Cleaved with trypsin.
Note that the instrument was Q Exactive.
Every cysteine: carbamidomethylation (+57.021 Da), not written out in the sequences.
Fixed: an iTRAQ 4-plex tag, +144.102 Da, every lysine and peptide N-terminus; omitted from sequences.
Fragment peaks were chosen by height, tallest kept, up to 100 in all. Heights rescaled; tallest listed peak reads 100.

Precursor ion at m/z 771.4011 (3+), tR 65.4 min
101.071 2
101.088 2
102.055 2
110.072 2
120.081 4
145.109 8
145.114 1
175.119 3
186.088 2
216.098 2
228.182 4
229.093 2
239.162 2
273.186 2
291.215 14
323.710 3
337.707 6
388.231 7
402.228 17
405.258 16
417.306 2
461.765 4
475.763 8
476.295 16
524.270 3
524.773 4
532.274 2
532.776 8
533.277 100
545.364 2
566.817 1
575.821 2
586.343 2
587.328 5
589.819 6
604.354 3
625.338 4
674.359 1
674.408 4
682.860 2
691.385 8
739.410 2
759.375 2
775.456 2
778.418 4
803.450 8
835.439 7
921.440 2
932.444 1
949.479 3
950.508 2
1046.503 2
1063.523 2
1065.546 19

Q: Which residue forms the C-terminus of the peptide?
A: That is lysine (K).

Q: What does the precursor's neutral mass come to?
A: Neutral mass: 2311.181 Da; formula: (m/z − 1.00728) × 3.

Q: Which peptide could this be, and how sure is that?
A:
1) KQEEFDIANNGSSQANK, probability 0.99

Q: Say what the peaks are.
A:
101.07 → imm(Q)
102.06 → imm(E)
120.08 → imm(F)
145.11 → cleaved tag
186.09 → internal AN
216.10 → internal SQ
229.09 → internal NN
273.19 → b2²⁺
291.22 → y1
337.71 → b3²⁺
388.23 → y2-NH3
402.23 → b4²⁺
405.26 → y2
417.31 → b1
475.76 → b5²⁺
476.30 → y3
524.27 → b6-H2O²⁺
524.77 → b6-H2O²⁺ isotope
533.28 → b6²⁺
545.36 → b2
586.34 → y4-H2O
587.33 → y4-NH3
589.82 → b7²⁺
604.35 → y4
625.34 → b8²⁺
674.36 → y5-NH3
674.41 → b3
691.39 → y5
759.38 → b11-NH3²⁺
775.46 → a4
778.42 → y6
803.45 → b4
835.44 → y7
949.48 → y8
1046.50 → y9-NH3
1063.52 → y9
1065.55 → b6

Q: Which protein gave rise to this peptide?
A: Tripeptidyl-peptidase 2 (Tpp2, Q64514), residues 152 to 168; it is shared, with other genes numbering 2.

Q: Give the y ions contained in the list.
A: y1, y2, y3, y4, y5, y6, y7, y8 and y9.